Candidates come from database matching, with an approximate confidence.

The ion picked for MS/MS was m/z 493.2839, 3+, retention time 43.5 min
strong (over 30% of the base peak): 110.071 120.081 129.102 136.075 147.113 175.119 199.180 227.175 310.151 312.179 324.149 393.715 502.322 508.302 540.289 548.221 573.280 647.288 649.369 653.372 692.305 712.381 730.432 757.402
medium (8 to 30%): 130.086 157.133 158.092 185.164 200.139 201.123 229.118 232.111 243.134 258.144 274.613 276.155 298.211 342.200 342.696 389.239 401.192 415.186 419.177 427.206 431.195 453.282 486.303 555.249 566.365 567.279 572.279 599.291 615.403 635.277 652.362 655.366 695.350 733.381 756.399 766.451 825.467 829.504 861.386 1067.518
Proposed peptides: {"C[Carbamidomethyl]VKPGGLLLIDHR": "very high, 99%"}
Calculated mass: 1476.8235 Da; Share of listed intensity explained: 25%; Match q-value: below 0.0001; Precursor neutral mass: 1476.830 Da; Residues whose order the peaks leave open: C1-P4
Explained peaks: 110.07 = H immonium, 158.09 = y1-NH3, 175.12 = y1, 232.11 = a2, 243.13 = b4^2+, 312.18 = y2, 342.20 = internal-LID, 427.21 = y3, 540.29 = y4, 599.29 = b6, 652.36 = b12^2+, 653.37 = y5, 695.35 = b7-NH3, 712.38 = b7, 766.45 = y6, 825.47 = b8

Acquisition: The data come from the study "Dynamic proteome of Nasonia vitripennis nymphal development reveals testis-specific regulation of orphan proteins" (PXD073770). Species: Nasonia vitripennis. Digestion: trypsin. Mass spectrometer used: Q Exactive HF.